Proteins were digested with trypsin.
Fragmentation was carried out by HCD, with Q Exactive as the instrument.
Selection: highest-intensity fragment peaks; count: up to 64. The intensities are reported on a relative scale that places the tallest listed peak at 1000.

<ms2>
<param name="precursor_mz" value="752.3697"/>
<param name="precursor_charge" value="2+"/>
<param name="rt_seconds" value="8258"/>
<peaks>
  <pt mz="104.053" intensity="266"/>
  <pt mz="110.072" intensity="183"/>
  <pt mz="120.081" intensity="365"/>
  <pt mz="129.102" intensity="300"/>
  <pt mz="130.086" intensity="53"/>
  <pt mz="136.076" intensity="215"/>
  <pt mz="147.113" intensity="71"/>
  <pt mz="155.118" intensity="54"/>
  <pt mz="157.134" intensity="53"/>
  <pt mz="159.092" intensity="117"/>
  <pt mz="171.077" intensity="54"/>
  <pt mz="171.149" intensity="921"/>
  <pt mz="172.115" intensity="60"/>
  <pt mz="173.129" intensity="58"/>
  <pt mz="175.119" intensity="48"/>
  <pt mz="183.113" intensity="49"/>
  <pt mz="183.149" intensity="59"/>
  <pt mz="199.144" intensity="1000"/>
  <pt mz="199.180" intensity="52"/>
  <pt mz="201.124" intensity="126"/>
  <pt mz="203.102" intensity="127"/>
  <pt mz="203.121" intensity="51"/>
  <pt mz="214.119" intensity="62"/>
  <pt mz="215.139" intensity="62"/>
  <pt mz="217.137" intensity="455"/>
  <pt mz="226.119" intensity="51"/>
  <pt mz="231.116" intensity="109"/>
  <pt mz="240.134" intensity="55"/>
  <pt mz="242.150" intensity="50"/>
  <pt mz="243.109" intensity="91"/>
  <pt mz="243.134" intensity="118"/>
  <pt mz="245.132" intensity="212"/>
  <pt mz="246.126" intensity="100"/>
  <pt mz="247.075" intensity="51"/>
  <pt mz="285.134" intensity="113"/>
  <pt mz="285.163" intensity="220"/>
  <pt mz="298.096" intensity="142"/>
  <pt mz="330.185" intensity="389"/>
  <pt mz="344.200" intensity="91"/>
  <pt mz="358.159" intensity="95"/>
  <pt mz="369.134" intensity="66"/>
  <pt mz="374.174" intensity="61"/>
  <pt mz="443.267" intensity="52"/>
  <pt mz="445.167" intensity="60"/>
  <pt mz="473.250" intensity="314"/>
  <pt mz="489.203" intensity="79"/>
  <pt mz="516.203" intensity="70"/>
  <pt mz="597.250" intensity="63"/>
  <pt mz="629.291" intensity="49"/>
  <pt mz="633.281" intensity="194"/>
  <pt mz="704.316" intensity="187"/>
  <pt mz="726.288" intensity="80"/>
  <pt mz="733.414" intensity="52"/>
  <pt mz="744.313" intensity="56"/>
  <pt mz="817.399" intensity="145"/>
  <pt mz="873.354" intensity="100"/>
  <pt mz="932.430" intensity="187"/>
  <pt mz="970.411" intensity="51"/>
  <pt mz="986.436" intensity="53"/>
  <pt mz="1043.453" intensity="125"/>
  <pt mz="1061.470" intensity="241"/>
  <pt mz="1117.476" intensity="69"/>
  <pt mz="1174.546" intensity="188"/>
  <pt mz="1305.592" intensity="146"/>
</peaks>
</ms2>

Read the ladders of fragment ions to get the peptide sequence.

The neutral mass calculated from the precursor m/z 752.3697 and charge 2+ is 1502.725 Da.

Series: y; read from: C-terminus; start: water plus a proton (19.018):
y 473.250: +454.232 = unidentified residues
y 633.281: +160.031 = C(+57.02)
y 704.316: +71.035 = A
y 817.399: +113.083 = L/I
y 932.430: +115.031 = D
y 1061.470: +129.040 = E
y 1174.546: +113.076 = L/I
y 1305.592: +131.046 = M
Gap between the last y ion and the whole peptide (MH+): 198.14 = possibly V + V

b fragments, read from the N-terminus, starting with one proton (1.007):
b2 199.144: +198.137 = possibly V + V
b3 330.185: +131.041 = M
b4 443.267: +113.082 = L/I

Together the steps give [gap 198.137]MLEDLAC(cam)[gap 454.232], with each open stretch written as its mass. Each L may be isoleucine.

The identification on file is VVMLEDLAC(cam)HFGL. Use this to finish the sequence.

Gap 198.137 -> VV (198.137)
Gap 454.232 -> HFGL (454.233)
The whole peptide comes to 1502.726 Da, against 1502.725 measured.

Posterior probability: 99%
Ion assignments: [(199.144, "b2+"), (171.149, "a2+"), (217.137, "int ML-CO"), (330.185, "b3+"), (120.081, "Imm-F"), (473.250, "y4+"), (104.053, "Imm-M"), (1061.470, "y9+"), (245.132, "int ML"), (633.281, "y5+"), (1174.546, "y10+"), (932.430, "y8+"), (704.316, "y6+"), (110.072, "Imm-H"), (1305.592, "y11+"), (817.399, "y7+"), (298.096, "int C(cam)H"), (1043.453, "y9-H2O+"), (243.134, "int LE"), (285.134, "int HF"), (231.116, "int VM"), (358.159, "int LED"), (344.200, "int VML"), (489.203, "int MLED"), (516.203, "int AC(cam)HF"), (369.134, "int AC(cam)H"), (215.139, "int LE-CO"), (374.174, "int MLE"), (445.167, "int C(cam)HF"), (443.267, "b4+"), (203.121, "int VM-CO")]